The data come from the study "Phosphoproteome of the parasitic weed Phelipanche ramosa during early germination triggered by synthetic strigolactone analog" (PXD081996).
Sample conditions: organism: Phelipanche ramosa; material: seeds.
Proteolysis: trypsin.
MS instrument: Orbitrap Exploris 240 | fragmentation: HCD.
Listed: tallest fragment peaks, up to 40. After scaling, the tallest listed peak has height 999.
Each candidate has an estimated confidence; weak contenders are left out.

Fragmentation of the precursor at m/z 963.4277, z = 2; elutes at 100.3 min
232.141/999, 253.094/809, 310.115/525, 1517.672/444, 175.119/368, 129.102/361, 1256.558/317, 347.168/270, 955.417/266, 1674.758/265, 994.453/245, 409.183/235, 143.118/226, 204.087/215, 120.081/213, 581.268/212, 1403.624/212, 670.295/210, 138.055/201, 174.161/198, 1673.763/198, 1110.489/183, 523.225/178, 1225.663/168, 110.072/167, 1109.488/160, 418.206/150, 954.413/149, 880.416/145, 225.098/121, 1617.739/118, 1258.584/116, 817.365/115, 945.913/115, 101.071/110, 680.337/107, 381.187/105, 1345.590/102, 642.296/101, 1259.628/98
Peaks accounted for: 175.119 -> y1, 232.141 -> y2, 347.168 -> y3, 418.206 -> y4, 581.268 -> y5, 680.337 -> y6, 880.416 -> y8, 994.453 -> y9, 1109.488 -> y10, 1256.558 -> y11, 1403.624 -> y12, 1517.672 -> y13, 1673.763 -> y15, 253.094 -> b2, 310.115 -> b3, 409.183 -> b4, 523.225 -> b5, 670.295 -> b6, 817.365 -> b7, 1345.590 -> b12, 225.098 -> a2, 381.187 -> a4, 642.296 -> a6, 954.413 -> p-18^2, 110.072 -> immonium H, 120.081 -> immonium F, 1110.489 -> y10 iso1, 1674.758 -> y15 iso1
Best match: DHGVNFFDNAEVYAN[Deamidated]GR (99%)
Modifications: deamidation on N15 | Calculated monoisotopic mass: 1924.8340 Da | Mass error: +3.6 ppm | Backbone bonds with an ion: 14 of 16 | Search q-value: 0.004 | Measured neutral mass: 1924.841 Da